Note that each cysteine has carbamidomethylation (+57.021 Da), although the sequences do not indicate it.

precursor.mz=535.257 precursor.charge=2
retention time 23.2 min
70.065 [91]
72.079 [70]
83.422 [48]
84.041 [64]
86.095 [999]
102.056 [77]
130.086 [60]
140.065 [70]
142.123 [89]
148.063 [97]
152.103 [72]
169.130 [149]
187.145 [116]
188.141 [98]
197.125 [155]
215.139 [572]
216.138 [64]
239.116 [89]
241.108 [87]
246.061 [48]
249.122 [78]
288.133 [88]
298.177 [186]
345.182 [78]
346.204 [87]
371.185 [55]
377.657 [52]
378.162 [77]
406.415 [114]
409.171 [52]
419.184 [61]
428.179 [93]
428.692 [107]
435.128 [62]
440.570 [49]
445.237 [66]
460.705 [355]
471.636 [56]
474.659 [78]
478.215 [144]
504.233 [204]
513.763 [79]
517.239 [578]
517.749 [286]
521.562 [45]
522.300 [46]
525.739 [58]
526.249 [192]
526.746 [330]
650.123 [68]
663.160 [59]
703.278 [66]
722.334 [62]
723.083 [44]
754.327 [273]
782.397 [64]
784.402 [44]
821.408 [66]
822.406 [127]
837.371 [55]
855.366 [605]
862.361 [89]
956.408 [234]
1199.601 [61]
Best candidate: LTTFEDSEK, near certain, 98%
Chemical formula: C46H72N10O19 | Bonds covered: 3 of 8 | Protein: V-type proton ATPase catalytic subunit A (L484_003800, W9S238) | Residues the ladder does not order: L1-T2, F4-E5, D6-K9
Peak annotations:
70.065 [91] ?
72.079 [70] ?
83.422 [48] ?
84.041 [64] ?
86.095 [999] immonium L/I
102.056 [77] immonium E
130.086 [60] y1-NH3
140.065 [70] ?
142.123 [89] ?
148.063 [97] ?
152.103 [72] ?
169.130 [149] ?
187.145 [116] a2
188.141 [98] ?
197.125 [155] b2-H2O
215.139 [572] b2
216.138 [64] ?
239.116 [89] ?
241.108 [87] ?
246.061 [48] ?
249.122 [78] int TF
288.133 [88] ?
298.177 [186] b3-H2O
345.182 [78] y3-H2O
346.204 [87] ?
371.185 [55] ?
377.657 [52] ?
378.162 [77] ?
406.415 [114] ?
409.171 [52] ?
419.184 [61] y7-H2O++
428.179 [93] ?
428.692 [107] ?
435.128 [62] ?
440.570 [49] ?
445.237 [66] ?
460.705 [355] ?
471.636 [56] ?
474.659 [78] ?
478.215 [144] y4
504.233 [204] ?
513.763 [79] ?
517.239 [578] ?
517.749 [286] ?
521.562 [45] ?
522.300 [46] ?
525.739 [58] ?
526.249 [192] parent-H2O++
526.746 [330] parent-NH3++
650.123 [68] ?
663.160 [59] ?
703.278 [66] ?
722.334 [62] ?
723.083 [44] ?
754.327 [273] y6
782.397 [64] ?
784.402 [44] ?
821.408 [66] ?
822.406 [127] ?
837.371 [55] y7-H2O
855.366 [605] y7
862.361 [89] ?
956.408 [234] ?
1199.601 [61] ?

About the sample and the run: The specimen is from Morus alba. Sample details: material: suspension culture cells; extract: total protein, phenol extraction, tryptic digest. For digestion, trypsin was used. Run on 6550 iFunnel Q-TOF LC/MS, fragmented with CID.